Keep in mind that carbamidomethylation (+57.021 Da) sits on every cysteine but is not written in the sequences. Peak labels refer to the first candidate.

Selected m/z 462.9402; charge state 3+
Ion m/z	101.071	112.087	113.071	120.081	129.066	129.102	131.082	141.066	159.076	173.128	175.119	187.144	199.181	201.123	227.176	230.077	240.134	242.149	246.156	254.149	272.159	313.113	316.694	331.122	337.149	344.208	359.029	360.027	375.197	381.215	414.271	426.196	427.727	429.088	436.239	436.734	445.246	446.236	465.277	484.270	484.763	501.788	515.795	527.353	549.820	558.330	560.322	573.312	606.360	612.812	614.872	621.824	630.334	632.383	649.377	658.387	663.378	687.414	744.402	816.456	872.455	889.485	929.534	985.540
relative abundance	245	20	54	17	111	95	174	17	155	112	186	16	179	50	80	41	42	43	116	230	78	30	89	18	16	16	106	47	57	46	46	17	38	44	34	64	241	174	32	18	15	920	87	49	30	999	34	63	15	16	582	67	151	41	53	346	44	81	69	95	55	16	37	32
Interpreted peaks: 101.071 [imm(Q)], 112.087 [imm(R-NH3)], 131.082 [a2], 141.066 [b2-H2O], 159.076 [b2], 173.128 [internal-SL-CO], 175.119 [y1], 199.181 [internal-LL-CO], 201.123 [internal-SL], 227.176 [internal-LL], 242.149 [internal-LQ], 254.149 [b3-H2O], 272.159 [b3], 316.694 [y5^2], 381.215 [y6^2], 436.239 [y7-H2O^2], 436.734 [y7-NH3^2], 445.246 [y7^2], 501.788 [y8^2], 549.820 [y9-NH3^2], 558.330 [y9^2], 606.360 [y10-NH3^2], 614.872 [y10^2], 632.383 [y5], 649.377 [y11-H2O^2], 658.387 [y11^2], 744.402 [y6-NH3], 872.455 [y7-NH3], 889.485 [y7], 985.540 [y8-NH3]
Ranked matches: {"ASLLLQESTLRR": "99%"}
Elemental formula: C59H107N19O19; Precursor mass error: -0.2 ppm; Intensity explained: 73%; Bond coverage: 8 of 11; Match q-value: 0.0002; Organism: Frankia alni; Measured neutral mass: 1385.799 Da
Looks chimeric with: GANDTLEKIAEAR (3+, m/z 463.24): 129.066 [b2], 246.156 [y2], 375.197 [y3], 446.236 [y4], 687.414 [y6], 816.456 [y7], 929.534 [y8]

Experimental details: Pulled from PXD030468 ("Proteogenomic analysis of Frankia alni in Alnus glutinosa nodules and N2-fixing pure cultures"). Sample organism: Frankia alni. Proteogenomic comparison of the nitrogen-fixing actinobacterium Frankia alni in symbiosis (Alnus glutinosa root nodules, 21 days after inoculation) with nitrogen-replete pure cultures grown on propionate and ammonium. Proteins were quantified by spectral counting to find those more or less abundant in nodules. Sample conditions: strain: ACN14a. Proteins were cut into peptides with trypsin. Instrument of acquisition: Q Exactive HF.